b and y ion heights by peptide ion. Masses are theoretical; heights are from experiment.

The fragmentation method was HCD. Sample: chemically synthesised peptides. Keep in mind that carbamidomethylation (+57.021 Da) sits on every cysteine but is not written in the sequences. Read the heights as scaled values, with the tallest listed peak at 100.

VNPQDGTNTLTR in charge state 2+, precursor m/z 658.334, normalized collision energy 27
214.119 5 b2
503.252 1 y9++
551.778 100 y10++
604.341 1 y5
608.799 4 y11++
762.410 5 y7
877.437 11 y8
1005.496 3 y9
1102.549 14 y10

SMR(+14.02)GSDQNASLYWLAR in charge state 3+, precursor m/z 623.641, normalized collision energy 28
175.119 7 y1
246.156 10 y2
324.642 4 b6++
354.695 6 y5++
359.240 17 y3
388.671 5 b7++
389.197 1 b3
445.693 24 b8++
481.211 26 b9++
524.727 7 b10++
533.250 3 b5
545.319 55 y4
581.269 3 b11++
648.277 20 b6
708.383 100 y5
776.336 28 b7
821.467 46 y6
890.378 13 b8
908.499 95 y7
961.416 9 b9
979.536 17 y8
1048.448 12 b10
1093.579 7 y9
1161.532 10 b11
1324.595 3 b12

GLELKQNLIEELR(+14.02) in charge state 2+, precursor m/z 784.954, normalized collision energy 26
171.113 17 b2
189.135 11 y1
300.155 53 b3
302.219 17 y2
413.239 20 b4
431.261 6 y3
541.334 12 b5
560.304 16 y4
578.838 41 y9++
635.380 67 y10++
669.393 18 b6
673.388 23 y5
690.890 6 b12++
699.901 31 y11++
783.436 11 b7
786.472 13 y6
896.520 10 b8
900.515 45 y7
1009.604 5 b9
1028.573 100 y8
1156.668 33 y9
1267.689 11 b11
1269.753 10 y10
1380.773 4 b12

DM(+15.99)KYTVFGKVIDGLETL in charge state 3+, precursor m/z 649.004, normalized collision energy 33
132.102 62 y1
233.150 100 y2
263.070 18 b2
362.192 3 y3
391.165 9 b3
543.768 3 b9++
554.228 11 b4
593.302 8 b10++
655.276 10 b5
696.393 3 y13++
707.358 6 b12++
735.869 11 b13++
754.344 15 b6
760.409 3 y7
792.411 8 b14++
856.932 4 b15++
901.412 7 b7
907.456 2 b16++
958.434 2 b8
1086.529 2 b9
1185.597 2 b10

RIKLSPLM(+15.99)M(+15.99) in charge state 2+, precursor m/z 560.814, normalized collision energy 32
166.053 83 y1
270.192 6 b2
313.089 85 y2
348.232 4 b6++
398.287 16 b3
404.774 26 b7++
426.173 6 y3
478.292 51 b8++
511.371 30 b4
523.225 41 y4
598.404 59 b5
610.258 15 y5
695.456 7 b6
808.540 100 b7
851.437 2 y7
955.576 28 b8

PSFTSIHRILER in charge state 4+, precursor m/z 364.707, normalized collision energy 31
175.119 26 y1
185.092 8 b2
275.168 11 y6+++
304.162 5 y2
312.863 1 y7+++
332.160 3 b3
343.719 11 y5++
375.556 1 y9+++
412.248 80 y6++
417.246 6 y3
433.208 2 b4
468.791 21 y7++
512.307 49 y8++
520.240 2 b5
530.330 11 y4
562.830 100 y9++
636.365 9 y10++

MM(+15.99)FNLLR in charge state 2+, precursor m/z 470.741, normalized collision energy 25
175.119 8 y1
279.083 30 b2
288.203 6 y2
401.287 5 y3
405.221 17 y6++
426.152 3 b3
515.330 17 y4
540.195 2 b4
653.279 2 b5
662.398 100 y5
809.434 25 y6

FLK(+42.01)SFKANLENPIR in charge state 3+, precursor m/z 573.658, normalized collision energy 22
250.153 2 y4++
261.160 15 b2
385.256 6 y3
431.265 18 b3
489.774 3 b8++
499.299 12 y4
518.297 1 b4
527.804 4 y9++
546.316 3 b9++
601.338 7 y10++
610.837 7 b10++
628.341 10 y5
644.854 57 y11++
665.366 1 b5
667.859 4 b11++
729.907 100 y12++
741.425 5 y6
786.449 7 y13++
855.468 2 y7
926.505 3 y8
978.541 1 b8